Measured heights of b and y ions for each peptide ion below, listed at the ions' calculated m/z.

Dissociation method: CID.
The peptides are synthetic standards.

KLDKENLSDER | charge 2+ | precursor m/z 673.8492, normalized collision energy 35
242.186: 21 [b2]
304.162: 792 [y2]
310.156: 1 [y5^2]
357.213: 113 [b3]
367.177: 1 [y6^2]
419.188: 17 [y3]
431.699: 4 [y7^2]
485.308: 94 [b4]
495.746: 24 [y8^2]
506.221: 90 [y4]
553.260: 76 [y9^2]
586.793: 13 [b10^2]
609.802: 299 [y10^2]
614.351: 46 [b5]
619.305: 88 [y5]
728.394: 24 [b6]
733.348: 199 [y6]
841.478: 65 [b7]
862.390: 280 [y7]
928.510: 22 [b8]
990.485: 318 [y8]
1043.537: 999 [b9]
1105.512: 172 [y9]
1172.579: 73 [b10]
1218.596: 86 [y10]

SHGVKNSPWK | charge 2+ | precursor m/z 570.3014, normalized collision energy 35
225.098: 433 [b2]
255.145: 5 [b5^2]
282.120: 109 [b3]
312.167: 9 [b6^2]
316.164: 13 [y5^2]
333.192: 44 [y2]
381.188: 122 [b4]
404.209: 25 [b8^2]
430.245: 114 [y3]
458.256: 75 [y8^2]
497.249: 149 [b9^2]
509.283: 46 [b5]
517.277: 136 [y4]
526.785: 303 [y9^2]
623.326: 32 [b6]
631.320: 127 [y5]
710.358: 118 [b7]
759.415: 247 [y6]
807.411: 37 [b8]
858.483: 131 [y7]
915.505: 999 [y8]
993.490: 153 [b9]

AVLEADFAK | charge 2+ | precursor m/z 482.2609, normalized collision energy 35
147.113: 27 [y1]
171.113: 249 [b2]
218.150: 21 [y2]
276.145: 8 [y5^2]
284.197: 138 [b3]
365.218: 65 [y3]
397.208: 743 [y7^2]
413.239: 115 [b4]
446.742: 27 [y8^2]
551.282: 266 [y5]
599.304: 38 [b6]
680.325: 396 [y6]
746.372: 18 [b7]
793.409: 999 [y7]
817.409: 82 [b8]
892.477: 4 [y8]

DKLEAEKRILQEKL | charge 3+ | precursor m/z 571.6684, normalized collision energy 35
179.110: 1 [b3^2]
195.123: 9 [y3^2]
243.632: 26 [b4^2]
244.129: 80 [b2]
259.153: 4 [y4^2]
260.197: 62 [y2]
279.150: 4 [b5^2]
343.671: 11 [b6^2]
357.213: 83 [b3]
372.237: 10 [y6^2]
389.239: 37 [y3]
407.719: 7 [b7^2]
450.287: 37 [y7^2]
485.769: 38 [b8^2]
514.335: 474 [y8^2]
517.298: 38 [y4]
542.311: 37 [b9^2]
557.293: 41 [b5]
578.856: 34 [y9^2]
598.854: 44 [b10^2]
614.375: 317 [y10^2]
630.382: 21 [y5]
662.883: 93 [b11^2]
678.896: 489 [y11^2]
686.336: 125 [b6]
727.404: 367 [b12^2]
735.438: 999 [y12^2]
743.466: 54 [y6]
791.452: 415 [b13^2]
799.485: 7 [y13^2]
814.430: 12 [b7]
899.567: 16 [y7]
970.532: 6 [b8]
1027.662: 14 [y8]
1083.616: 5 [b9]
1156.705: 1 [y9]
1196.700: 5 [b10]
1227.742: 3 [y10]
1324.758: 1 [b11]
1356.785: 1 [y11]
1453.801: 1 [b12]

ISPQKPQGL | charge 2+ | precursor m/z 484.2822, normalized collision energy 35
189.123: 3 [y2]
201.123: 37 [b2]
271.668: 1 [y5^2]
298.176: 1 [b3]
317.182: 1 [y3]
326.195: 1 [b6^2]
335.698: 1 [y6^2]
384.224: 999 [y7^2]
390.224: 4 [b7^2]
414.235: 15 [y4]
418.735: 6 [b8^2]
426.235: 6 [b4]
427.740: 68 [y8^2]
542.330: 21 [y5]
554.330: 4 [b5]
651.382: 1 [b6]
670.388: 9 [y6]
767.441: 124 [y7]
779.441: 5 [b7]
836.462: 3 [b8]
854.473: 8 [y8]